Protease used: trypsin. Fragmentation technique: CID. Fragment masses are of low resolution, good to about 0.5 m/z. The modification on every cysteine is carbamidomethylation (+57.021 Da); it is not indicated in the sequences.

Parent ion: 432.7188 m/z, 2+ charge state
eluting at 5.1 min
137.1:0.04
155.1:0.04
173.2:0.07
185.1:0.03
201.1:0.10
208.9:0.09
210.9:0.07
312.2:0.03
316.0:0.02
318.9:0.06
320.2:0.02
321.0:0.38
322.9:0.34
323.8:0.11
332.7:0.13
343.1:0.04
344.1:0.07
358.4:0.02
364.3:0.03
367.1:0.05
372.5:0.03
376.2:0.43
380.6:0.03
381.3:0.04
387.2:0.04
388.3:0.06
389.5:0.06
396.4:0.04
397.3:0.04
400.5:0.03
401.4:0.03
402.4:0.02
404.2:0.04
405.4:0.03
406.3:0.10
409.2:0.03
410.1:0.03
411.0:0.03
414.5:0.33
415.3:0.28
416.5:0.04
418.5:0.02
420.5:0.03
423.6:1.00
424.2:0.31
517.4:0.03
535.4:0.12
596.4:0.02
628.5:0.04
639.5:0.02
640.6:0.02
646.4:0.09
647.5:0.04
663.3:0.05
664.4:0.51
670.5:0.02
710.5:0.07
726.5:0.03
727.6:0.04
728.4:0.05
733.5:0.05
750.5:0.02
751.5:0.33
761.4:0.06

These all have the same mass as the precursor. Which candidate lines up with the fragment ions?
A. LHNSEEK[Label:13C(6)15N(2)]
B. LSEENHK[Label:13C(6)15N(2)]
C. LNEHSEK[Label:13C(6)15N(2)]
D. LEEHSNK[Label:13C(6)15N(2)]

Pick B, LSEENHK[Label:13C(6)15N(2)].

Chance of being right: 0.99
Peak annotations:
* 155.1 = y1
* 406.3 = y3
* 535.4 = y4
* 664.4 = y5
* 332.7 = y5²⁺
* 751.5 = y6
* 376.2 = y6²⁺
* 201.1 = b2
* 710.5 = b6
* 388.3 = y3-H2O
* 517.4 = y4-H2O
* 646.4 = y5-H2O
* 733.5 = y6-H2O
* 312.2 = b3-H2O
* 173.2 = a2
* 423.6 = prec-H2O²⁺
* 647.5 = y5-H2O+i